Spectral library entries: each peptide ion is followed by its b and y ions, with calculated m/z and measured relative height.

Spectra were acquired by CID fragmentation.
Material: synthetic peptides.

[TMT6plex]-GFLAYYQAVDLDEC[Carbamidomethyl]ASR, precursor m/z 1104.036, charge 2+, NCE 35
434.260(19.0) <b2>
493.219(19.0) <y4>
532.737(1.0) <y9(2+)>
547.344(37.0) <b3>
568.256(6.0) <y10(2+)>
618.381(54.0) <b4>
622.261(80.0) <y5>
632.285(9.0) <y11(2+)>
713.817(2.0) <y12(2+)>
737.288(13.0) <y6>
781.445(55.0) <b5>
795.349(3.0) <y13(2+)>
850.372(100.0) <y7>
944.508(37.0) <b6>
960.943(3.0) <y16(2+)>
965.399(38.0) <y8>
1064.468(37.0) <y9>
1072.567(95.0) <b7>
1135.505(31.0) <y10>
1143.604(40.0) <b8>
1242.672(39.0) <b9>
1263.563(19.0) <y11>
1357.699(86.0) <b10>
1426.627(69.0) <y12>
1470.783(19.0) <b11>
1585.810(60.0) <b12>
1589.690(47.0) <y13>
1660.727(47.0) <y14>
1714.853(14.0) <b13>
1773.811(21.0) <y15>
1874.883(3.0) <b14>
1920.880(3.0) <y16>
1945.920(1.0) <b15>

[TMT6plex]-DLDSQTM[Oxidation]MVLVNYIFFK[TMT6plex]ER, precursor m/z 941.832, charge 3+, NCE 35
573.308(100.0) <b3>
788.399(25.0) <b5>
889.446(25.0) <b6>
955.556(25.0) <y5>
1068.640(25.0) <y6>
1126.094(75.0) <y16(2+)>
1325.189(50.0) <b18(2+)>
1345.747(50.0) <y8>

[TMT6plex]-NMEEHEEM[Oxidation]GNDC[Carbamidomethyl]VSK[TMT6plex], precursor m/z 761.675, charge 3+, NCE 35
361.707(2.8) <y4(2+)>
376.276(22.2) <y1>
435.702(19.4) <b5(2+)>
463.308(100.0) <y2>
475.254(5.6) <b2>
476.242(5.6) <y6(2+)>
500.224(27.8) <b6(2+)>
562.376(38.9) <y3>
564.745(47.2) <b7(2+)>
578.270(2.8) <y8(2+)>
604.296(25.0) <b3>
638.263(63.9) <b8(2+)>
642.792(5.6) <y9(2+)>
666.773(27.8) <b9(2+)>
722.407(63.9) <y4>
723.795(52.8) <b10(2+)>
733.339(27.8) <b4>
775.842(5.6) <y11(2+)>
781.308(77.8) <b11(2+)>
837.434(36.1) <y5>
840.364(13.9) <y12(2+)>
861.324(36.1) <b12(2+)>
870.398(25.0) <b5>
904.885(5.6) <y13(2+)>
910.858(30.6) <b13(2+)>
951.477(13.9) <y6>
954.374(13.9) <b14(2+)>
999.440(13.9) <b6>
1008.498(38.9) <y7>
1128.483(8.3) <b7>
1155.534(8.3) <y8>
1284.576(5.6) <y9>

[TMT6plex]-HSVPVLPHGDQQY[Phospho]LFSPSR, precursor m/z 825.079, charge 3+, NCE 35
325.695(2.0) <b4(2+)>
359.204(14.0) <y3>
367.229(8.0) <b1>
375.229(6.0) <b5(2+)>
431.771(6.0) <b6(2+)>
446.236(16.0) <y4>
454.261(11.0) <b2>
480.297(5.0) <b7(2+)>
539.242(1.0) <y8(2+)>
548.827(11.0) <b8(2+)>
553.330(47.0) <b3>
577.338(6.0) <b9(2+)>
593.304(10.0) <y5>
603.271(3.0) <y9(2+)>
634.851(28.0) <b10(2+)>
650.382(2.0) <b4>
689.295(3.0) <y11(2+)>
698.880(12.0) <b11(2+)>
706.388(9.0) <y6>
749.451(39.0) <b5>
757.825(16.0) <y12(2+)>
762.910(21.0) <b12(2+)>
806.351(86.0) <y13(2+)>
862.535(100.0) <b6>
884.424(13.0) <b13(2+)>
912.427(3.0) <y15(2+)>
940.966(7.0) <b14(2+)>
949.418(10.0) <y7>
959.588(2.0) <b7>
960.954(24.0) <y16(2+)>
1010.488(3.0) <y17(2+)>
1014.501(17.0) <b15(2+)>
1054.004(3.0) <y18(2+)>
1058.017(7.0) <b16(2+)>
1077.476(3.0) <y8>
1096.646(4.0) <b8>
1106.543(4.0) <b17(2+)>
1150.059(4.0) <b18(2+)>
1205.535(2.0) <y9>
1268.695(4.0) <b10>
1320.562(6.0) <y10>
1377.583(28.0) <y11>
1514.642(6.0) <y12>
1611.695(8.0) <y13>

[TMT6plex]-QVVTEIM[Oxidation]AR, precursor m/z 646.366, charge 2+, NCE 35
246.156(7.0) <y2>
358.229(52.0) <b1>
393.191(4.0) <y3>
418.221(1.0) <y7(2+)>
457.297(42.0) <b2>
506.276(45.0) <y4>
556.366(38.0) <b3>
635.318(7.0) <y5>
657.413(13.0) <b4>
736.366(27.0) <y6>
786.456(100.0) <b5>
835.434(29.0) <y7>
899.540(34.0) <b6>
934.503(44.0) <y8>
1046.575(15.0) <b7>
1117.612(12.0) <b8>

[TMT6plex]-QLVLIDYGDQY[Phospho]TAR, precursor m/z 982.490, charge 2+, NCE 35
347.204(1.0) <y3>
358.229(17.0) <b1>
445.674(1.0) <y7(2+)>
471.313(35.0) <b2>
527.206(2.0) <y8(2+)>
570.381(52.0) <b3>
584.719(2.0) <y9(2+)>
590.233(4.0) <y4>
641.261(2.0) <y10(2+)>
683.465(44.0) <b4>
697.803(5.0) <y11(2+)>
718.292(21.0) <y5>
747.337(7.0) <y12(2+)>
796.549(31.0) <b5>
803.879(1.0) <y13(2+)>
833.319(7.0) <y6>
890.340(25.0) <y7>
911.576(100.0) <b6>
1053.404(67.0) <y8>
1074.640(10.0) <b7>
1131.661(6.0) <b8>
1168.431(31.0) <y9>
1246.688(35.0) <b9>
1281.515(16.0) <y10>
1374.747(3.0) <b10>
1394.599(19.0) <y11>
1493.667(10.0) <y12>
1606.751(5.0) <y13>
1617.776(1.0) <b11>
1718.824(5.0) <b12>
1789.861(7.0) <b13>

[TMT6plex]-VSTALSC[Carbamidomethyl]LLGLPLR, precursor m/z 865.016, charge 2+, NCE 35
329.239(27.0) <b1>
385.256(23.0) <y3>
416.271(18.0) <b2>
471.284(1.0) <y8(2+)>
498.340(8.0) <y4>
517.318(19.0) <b3>
555.361(27.0) <y5>
571.342(1.0) <y10(2+)>
588.355(41.0) <b4>
668.445(17.0) <y6>
700.900(3.0) <y13(2+)>
701.440(36.0) <b5>
781.529(16.0) <y7>
788.472(13.0) <b6>
941.560(17.0) <y8>
948.502(14.0) <b7>
1028.592(55.0) <y9>
1061.586(21.0) <b8>
1141.676(38.0) <y10>
1174.670(27.0) <b9>
1212.713(31.0) <y11>
1231.692(32.0) <b10>
1313.761(27.0) <y12>
1344.776(43.0) <b11>
1400.793(100.0) <y13>
1554.913(7.0) <b13>

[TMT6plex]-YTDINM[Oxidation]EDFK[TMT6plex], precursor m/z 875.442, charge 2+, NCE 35
376.276(9.0) <y1>
393.234(10.0) <b1>
494.281(7.0) <b2>
523.344(100.0) <y2>
609.308(76.0) <b3>
638.371(13.0) <y3>
722.392(13.0) <b4>
767.414(7.0) <y4>
914.449(2.0) <y5>
983.471(3.0) <b6>
1028.492(9.0) <y6>
1112.513(6.0) <b7>
1141.576(33.0) <y7>
1227.540(52.0) <b8>
1256.603(6.0) <y8>
1357.651(9.0) <y9>
1374.609(5.0) <b9>

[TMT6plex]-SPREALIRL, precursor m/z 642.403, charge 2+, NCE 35
317.202(2.0) <b1>
357.729(1.0) <y6(2+)>
442.264(1.0) <b6(2+)>
484.306(4.0) <y8(2+)>
498.806(2.0) <b7(2+)>
570.356(4.0) <b3>
576.856(33.0) <b8(2+)>
585.408(100.0) <y5>
699.399(4.0) <b4>
714.451(2.0) <y6>
883.520(2.0) <b6>
967.605(1.0) <y8>
996.604(3.0) <b7>